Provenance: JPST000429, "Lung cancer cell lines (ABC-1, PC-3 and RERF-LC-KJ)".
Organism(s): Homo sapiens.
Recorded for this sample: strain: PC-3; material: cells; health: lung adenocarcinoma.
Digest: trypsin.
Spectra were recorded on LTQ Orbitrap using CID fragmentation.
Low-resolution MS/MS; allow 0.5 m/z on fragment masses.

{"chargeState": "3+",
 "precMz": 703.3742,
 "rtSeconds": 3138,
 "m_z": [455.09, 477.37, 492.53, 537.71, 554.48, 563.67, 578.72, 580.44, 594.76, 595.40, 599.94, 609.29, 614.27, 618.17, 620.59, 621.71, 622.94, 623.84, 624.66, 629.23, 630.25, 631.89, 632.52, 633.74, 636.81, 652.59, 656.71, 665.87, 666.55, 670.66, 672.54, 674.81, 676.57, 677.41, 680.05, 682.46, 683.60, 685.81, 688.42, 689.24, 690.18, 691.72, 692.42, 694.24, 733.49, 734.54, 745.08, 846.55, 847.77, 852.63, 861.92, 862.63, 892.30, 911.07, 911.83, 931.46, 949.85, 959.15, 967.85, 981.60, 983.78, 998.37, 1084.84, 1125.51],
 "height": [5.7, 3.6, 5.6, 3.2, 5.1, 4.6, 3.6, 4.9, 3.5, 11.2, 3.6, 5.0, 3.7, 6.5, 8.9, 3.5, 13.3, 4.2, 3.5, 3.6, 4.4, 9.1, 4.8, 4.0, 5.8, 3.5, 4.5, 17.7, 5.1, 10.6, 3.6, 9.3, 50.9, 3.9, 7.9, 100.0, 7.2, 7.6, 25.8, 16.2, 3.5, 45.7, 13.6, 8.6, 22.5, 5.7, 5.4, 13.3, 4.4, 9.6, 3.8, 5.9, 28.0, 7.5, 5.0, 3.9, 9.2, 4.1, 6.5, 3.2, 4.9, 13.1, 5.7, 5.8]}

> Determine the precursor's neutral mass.
The m/z less the proton mass (1.00728), all multiplied by 3, is 2107.101 Da.

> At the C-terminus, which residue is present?
R, arginine.

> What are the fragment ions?
620.59 is y5, 733.49 is y6 +L, 846.55 is y7 +I, 983.78 is y8 +H, 1084.84 is y9 +T, 852.63 is b7, 1125.51 is b10 +TAT, 631.89 is b11^2+ +H, 688.42 is b12^2+ +I, 911.07 is b16^2+, 622.94 is b11-H2O^2+, 621.71 is y5 13C, 734.54 is y6 13C

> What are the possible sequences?
1) RPIM(+15.99)SNHTATHILNFALR 0.99